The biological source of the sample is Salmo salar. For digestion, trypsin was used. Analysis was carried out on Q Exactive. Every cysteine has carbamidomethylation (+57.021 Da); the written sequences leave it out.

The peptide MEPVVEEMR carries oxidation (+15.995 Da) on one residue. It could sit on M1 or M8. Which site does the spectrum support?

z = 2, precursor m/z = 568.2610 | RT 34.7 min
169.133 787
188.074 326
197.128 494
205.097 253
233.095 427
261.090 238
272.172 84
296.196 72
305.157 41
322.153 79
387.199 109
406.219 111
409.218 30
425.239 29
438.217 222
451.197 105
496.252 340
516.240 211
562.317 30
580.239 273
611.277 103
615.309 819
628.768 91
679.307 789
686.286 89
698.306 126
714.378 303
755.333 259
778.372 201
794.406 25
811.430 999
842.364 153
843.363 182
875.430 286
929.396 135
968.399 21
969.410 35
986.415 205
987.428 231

Assigned site M8: MEPVVEEM(ox)R. The observation of y4 at 580.239, y5 at 679.307 and y7 at 875.430 is consistent with M8 and inconsistent with M1.

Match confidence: 0.99
Assignments: a2 (233.10), b2 (261.09), int(PVV) (296.20), y2 (322.15), y3-CH4SO (387.20), y7-CH4SO²⁺ (406.22), int(EPVV) (425.24), y7²⁺ (438.22), y3 (451.20), y4-CH4SO (516.24), y4 (580.24), y5-CH4SO (615.31), y5 (679.31), y6-CH4SO (714.38), y6 (778.37), y7-CH4SO (811.43), y7 (875.43)
Probable co-eluting peptide: FGSSGSDSSFR [z=2] - b2 (205.10), y3 (409.22), y4 (496.25), y5 (611.28), y6 (698.31), y7 (755.33), y8 (842.36), y9 (929.40), y10 (986.42)